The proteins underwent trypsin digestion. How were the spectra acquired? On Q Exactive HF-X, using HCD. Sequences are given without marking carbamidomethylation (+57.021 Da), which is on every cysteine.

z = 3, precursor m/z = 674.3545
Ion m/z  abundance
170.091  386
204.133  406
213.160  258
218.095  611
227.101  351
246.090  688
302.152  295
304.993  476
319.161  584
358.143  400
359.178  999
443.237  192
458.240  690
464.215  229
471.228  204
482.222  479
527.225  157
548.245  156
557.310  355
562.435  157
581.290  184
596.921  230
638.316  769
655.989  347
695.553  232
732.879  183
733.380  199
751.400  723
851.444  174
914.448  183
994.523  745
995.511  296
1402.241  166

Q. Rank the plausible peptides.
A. NMIVVPEMIGSVIGVYN[Deamidated]GK
Estimated probability: 0.99

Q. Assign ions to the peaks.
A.
204.133 y2+
213.160 internal IV
218.095 a2+
227.101 internal PE
246.090 b2+
302.152 internal MIG
319.161 y3+
358.143 internal PEM
359.178 b3+
458.240 b4+
464.215 y4-H2O+
471.228 internal PEMI
482.222 y4+
557.310 b5+
581.290 y5+
638.316 y6+
732.879 y14++
733.380 y14++ isotope
751.400 y7+
914.448 b8+
994.523 y10+

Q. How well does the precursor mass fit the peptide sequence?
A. By calculation the m/z is 674.3531, which means an error of +2.1 ppm.

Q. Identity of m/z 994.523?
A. The ion y10+ gives the peak at m/z 994.523; it corresponds to the last 10 residues (GSVIGVYNGK), charge 1+.